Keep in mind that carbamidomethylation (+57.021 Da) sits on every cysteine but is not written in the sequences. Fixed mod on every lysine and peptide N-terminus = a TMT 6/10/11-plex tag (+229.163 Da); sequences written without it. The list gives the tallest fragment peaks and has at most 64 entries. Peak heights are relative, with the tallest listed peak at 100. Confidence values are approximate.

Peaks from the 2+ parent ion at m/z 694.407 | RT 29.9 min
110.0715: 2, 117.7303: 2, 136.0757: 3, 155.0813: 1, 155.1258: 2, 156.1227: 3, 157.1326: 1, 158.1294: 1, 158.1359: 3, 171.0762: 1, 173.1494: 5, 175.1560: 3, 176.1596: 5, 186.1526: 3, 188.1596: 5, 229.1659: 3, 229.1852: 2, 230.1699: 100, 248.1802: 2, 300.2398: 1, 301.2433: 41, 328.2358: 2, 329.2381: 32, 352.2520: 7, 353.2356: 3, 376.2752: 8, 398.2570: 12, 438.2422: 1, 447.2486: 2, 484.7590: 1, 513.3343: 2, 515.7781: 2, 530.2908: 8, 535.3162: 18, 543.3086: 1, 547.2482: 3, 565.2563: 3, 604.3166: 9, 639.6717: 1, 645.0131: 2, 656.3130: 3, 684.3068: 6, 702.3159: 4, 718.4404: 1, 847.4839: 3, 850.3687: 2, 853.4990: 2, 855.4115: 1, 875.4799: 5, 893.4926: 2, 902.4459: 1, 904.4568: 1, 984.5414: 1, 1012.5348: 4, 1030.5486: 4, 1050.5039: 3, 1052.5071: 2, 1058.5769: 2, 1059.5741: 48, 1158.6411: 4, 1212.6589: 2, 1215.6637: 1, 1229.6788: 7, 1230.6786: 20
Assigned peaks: none made
Possible peptides: not identified

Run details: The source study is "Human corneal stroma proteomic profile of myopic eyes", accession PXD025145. Source organism: Homo sapiens. Recorded for this sample: run type: fraction series; material: corneal stroma tissue (surgical lenticule); clinical group: myopia; tmt channels: low myopia (3 pools) and high myopia (3 pools); fraction: fraction 11. The proteins were cleaved with trypsin. Peptides were fragmented with HCD and the spectra were recorded on Q Exactive.